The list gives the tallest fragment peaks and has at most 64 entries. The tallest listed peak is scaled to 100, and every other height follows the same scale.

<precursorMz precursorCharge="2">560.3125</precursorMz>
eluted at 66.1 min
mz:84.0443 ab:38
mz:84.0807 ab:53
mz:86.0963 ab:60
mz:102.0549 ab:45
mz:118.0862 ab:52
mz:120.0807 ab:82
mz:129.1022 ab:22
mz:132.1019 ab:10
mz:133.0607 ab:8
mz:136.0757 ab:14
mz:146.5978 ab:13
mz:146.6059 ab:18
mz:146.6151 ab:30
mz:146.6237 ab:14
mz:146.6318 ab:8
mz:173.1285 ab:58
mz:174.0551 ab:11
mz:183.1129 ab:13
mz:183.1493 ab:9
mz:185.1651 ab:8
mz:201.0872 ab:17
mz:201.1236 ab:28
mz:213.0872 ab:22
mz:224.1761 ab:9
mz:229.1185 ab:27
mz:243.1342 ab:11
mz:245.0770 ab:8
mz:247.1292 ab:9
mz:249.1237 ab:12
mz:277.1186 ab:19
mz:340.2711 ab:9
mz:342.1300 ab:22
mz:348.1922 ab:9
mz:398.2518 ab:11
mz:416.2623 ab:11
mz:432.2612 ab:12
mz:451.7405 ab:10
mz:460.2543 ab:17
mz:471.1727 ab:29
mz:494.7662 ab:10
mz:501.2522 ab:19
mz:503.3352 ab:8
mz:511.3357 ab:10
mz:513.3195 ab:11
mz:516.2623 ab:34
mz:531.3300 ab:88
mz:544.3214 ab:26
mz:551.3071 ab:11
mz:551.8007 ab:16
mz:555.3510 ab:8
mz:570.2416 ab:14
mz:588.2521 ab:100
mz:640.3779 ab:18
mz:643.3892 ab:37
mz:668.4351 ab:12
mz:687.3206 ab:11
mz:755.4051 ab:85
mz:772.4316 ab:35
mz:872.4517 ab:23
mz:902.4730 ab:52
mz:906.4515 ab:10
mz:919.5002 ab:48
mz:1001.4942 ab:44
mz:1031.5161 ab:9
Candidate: SLFEVQRQL - 99%
Modifications: none; Error: +1.8 ppm; Explained intensity: 45%; Cleavages seen: 6 of 8; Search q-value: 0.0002; Source protein: Rootletin (CROCC, Q5TZA2); Residues: 912-920; Observed mass: 1118.610 Da; Stretches of unproven order: S1-L2, R7-Q8
Fragment assignments:
mz,ion
84.0443,imm(E-H2O)
86.0963,imm(L/I)
102.0549,imm(E)
120.0807,imm(F)
132.1019,y1
173.1285,a2
183.1129,b2-H2O
201.1236,b2
243.1342,y2-NH3
348.1922,b3
416.2623,y3
451.7405,y7-NH3(2+)
460.2543,y7(2+)
494.7662,b8(2+)
544.3214,y4
551.3071,precursor-H2O(2+)
551.8007,precursor-NH3(2+)
643.3892,y5
755.4051,y6-NH3
772.4316,y6
902.4730,y7-NH3
919.5002,y7
Further peaks fit a co-eluting peptide: RLQIEDFEA, charge 2, m/z 560.79; its peaks: b3 398.2518, b4 511.3357, b5 640.3779, b8 1031.5161

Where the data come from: The sample was obtained from Homo sapiens. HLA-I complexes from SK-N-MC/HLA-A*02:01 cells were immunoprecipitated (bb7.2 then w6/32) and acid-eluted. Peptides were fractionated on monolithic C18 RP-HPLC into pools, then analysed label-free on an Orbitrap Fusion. Sample conditions: run type: fraction series; strain: SK-N-MC expressing HLA-A*02:01; material: cells; health: Ewing sarcoma; treatment: interferon gamma; dose: 100 IU/mL; time: 24 h; extract: HLA class I peptides (bb7.2 immunoprecipitation); fraction: 2. Enzyme: none (no digestion step). Recorded with HCD fragmentation (instrument: Orbitrap Fusion).